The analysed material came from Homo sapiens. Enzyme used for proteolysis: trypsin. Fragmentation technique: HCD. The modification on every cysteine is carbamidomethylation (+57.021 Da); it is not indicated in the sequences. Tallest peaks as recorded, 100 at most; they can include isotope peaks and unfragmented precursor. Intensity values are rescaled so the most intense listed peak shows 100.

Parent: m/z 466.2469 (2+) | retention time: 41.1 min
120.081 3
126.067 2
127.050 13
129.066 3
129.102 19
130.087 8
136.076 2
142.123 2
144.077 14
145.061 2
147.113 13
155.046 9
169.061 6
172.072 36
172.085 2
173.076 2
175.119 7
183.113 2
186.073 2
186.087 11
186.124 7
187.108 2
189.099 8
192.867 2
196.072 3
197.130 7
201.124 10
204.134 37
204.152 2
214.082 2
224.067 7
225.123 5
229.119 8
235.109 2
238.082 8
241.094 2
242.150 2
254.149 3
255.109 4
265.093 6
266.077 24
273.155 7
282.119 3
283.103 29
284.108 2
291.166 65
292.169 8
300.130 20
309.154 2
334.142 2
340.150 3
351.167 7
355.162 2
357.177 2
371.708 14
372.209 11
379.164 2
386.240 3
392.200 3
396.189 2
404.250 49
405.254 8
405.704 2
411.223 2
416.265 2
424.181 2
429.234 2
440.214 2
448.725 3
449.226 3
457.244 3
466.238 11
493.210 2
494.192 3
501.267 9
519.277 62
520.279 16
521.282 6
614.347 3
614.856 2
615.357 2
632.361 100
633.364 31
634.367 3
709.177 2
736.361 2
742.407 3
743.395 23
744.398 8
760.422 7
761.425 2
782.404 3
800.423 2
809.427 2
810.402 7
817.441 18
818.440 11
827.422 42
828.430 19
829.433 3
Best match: NGQLDLSGK [firm]
Modified residues: none
Theoretical neutral mass: 930.4771 Da
Error: +2.3 ppm
Observed mass: 930.479 Da
Identified fragments:
127.05  int. SG-H2O
129.10  y(1)-H2O
130.09  y(1)-NH3
144.08  a(2)
145.06  int. SG
147.11  y(1)
155.05  b(2)-NH3
172.07  b(2)
173.08  b(2) isotope
183.11  int. LS-H2O
186.09  int. GQ
186.12  y(2)-H2O
187.11  y(2)-NH3
201.12  int. LS
204.13  y(2)
229.12  int. LD
242.15  int. QL
273.16  y(3)-H2O
282.12  b(3)-H2O
283.10  b(3)-NH3
284.11  b(3)-NH3 isotope
291.17  y(3)
292.17  y(3) isotope
300.13  b(3)
357.18  int. QLD
371.71  y(7)-H2O++
372.21  y(7)-H2O++ isotope
386.24  y(4)-H2O
396.19  b(4)-NH3
404.25  y(4)
405.25  y(4) isotope
429.23  int. LDLS
457.24  p-H2O++
501.27  y(5)-H2O
519.28  y(5)
520.28  y(5) isotope
521.28  y(5) 2nd isotope
614.35  y(6)-H2O
632.36  y(6)
633.36  y(6) isotope
634.37  y(6) 2nd isotope
742.41  y(7)-H2O
743.40  y(7)-NH3
744.40  y(7)-NH3 isotope
760.42  y(7)
761.43  y(7) isotope
817.44  y(8)
818.44  y(8) isotope